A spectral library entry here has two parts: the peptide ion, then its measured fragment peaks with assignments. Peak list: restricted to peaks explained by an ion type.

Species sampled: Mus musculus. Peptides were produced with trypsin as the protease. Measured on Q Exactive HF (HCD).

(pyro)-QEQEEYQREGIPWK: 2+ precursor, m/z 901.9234
101.071 5 imm Q
129.102 7 y1-18
130.086 7 y1-17
147.113 18 y1
241.082 4 b2
256.144 16 PW-28 internal
258.108 4 EQ internal
284.139 36 PW internal
333.192 13 y2
369.140 10 b3
412.237 5 y3-18
430.245 100 y3
498.178 6 b4
588.816 3 y9^2
600.353 4 y5
627.231 5 b5
729.393 3 y6
781.882 4 y12^2
885.492 5 y7
1013.548 5 y8
1176.623 5 y9
1203.488 5 b9
1260.516 15 b10
1345.604 34 a11
1373.599 92 b11
1656.728 7 b13
How sure: very strong, 99%

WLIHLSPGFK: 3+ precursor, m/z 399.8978
110.072 71 imm H
120.081 63 imm F
129.102 40 y1-18
130.087 40 y1-17
147.113 40 y1
155.081 13 PG internal
159.092 89 imm W
201.123 3 LS internal
223.157 10 IH-28 internal
224.632 15 y4^2
242.114 3 SPG internal
251.150 25 IH internal
272.175 14 a2
276.172 3 y2-18
294.181 18 y2
302.152 7 PGF internal
338.183 9 HLS internal
351.204 18 y3
364.235 23 LIH internal
389.181 5 SPGF internal
393.219 100 y7^2
448.256 69 y4
449.762 15 y8^2
506.302 16 y9^2
517.278 7 y5-18
535.288 45 y5
648.373 39 y6
785.431 26 y7
How sure: very strong, 99%

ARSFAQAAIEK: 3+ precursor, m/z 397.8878
101.071 43 imm Q
102.056 9 imm E
112.087 4 imm R-17
115.087 7 AA-28 internal
120.081 46 imm F
129.102 47 y1-18
130.087 33 y1-17
143.082 4 AA internal
147.113 58 y1
157.133 15 AI-28 internal
185.129 10 AI internal
200.104 11 AQ internal
211.119 12 b2-17
215.139 7 IE-28 internal
228.146 9 b2
243.135 10 IE internal
256.166 10 AAI internal
258.145 63 y2-18
267.145 18 b5^2
271.142 3 AQA internal
276.156 57 y2
287.183 7 a3
315.178 21 b3
321.185 9 y6-18^2
331.176 4 b6^2
389.240 35 y3
434.251 32 a4
460.277 47 y4
462.246 100 b4
505.290 39 a5
531.315 61 y5
533.284 91 b5
633.351 8 a6
641.358 3 y6-18
642.348 44 y6-17
644.320 3 b6-17
659.374 7 y6
661.342 37 b6
704.385 4 a7
715.357 3 b7-17
732.384 8 b7
How sure: very strong, 99%

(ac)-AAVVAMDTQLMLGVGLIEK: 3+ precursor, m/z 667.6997
101.071 5 imm Q
104.053 17 imm M
129.103 14 y1-18
130.087 8 y1-17
143.118 6 AV-28 internal
147.113 26 y1
171.113 17 AV internal
185.092 54 b2
214.118 5 GVG internal
256.166 41 a3
258.144 6 y2-18
276.154 4 y2
284.161 100 b3
284.196 6 GLI internal
327.203 5 LGVG internal
383.229 39 b4
389.240 18 y3
454.267 25 b5
502.328 5 y4
559.347 25 y5
658.408 9 y6
715.435 68 y7
828.518 39 y8
959.563 41 y9
1072.643 22 y10
How sure: very strong, 99%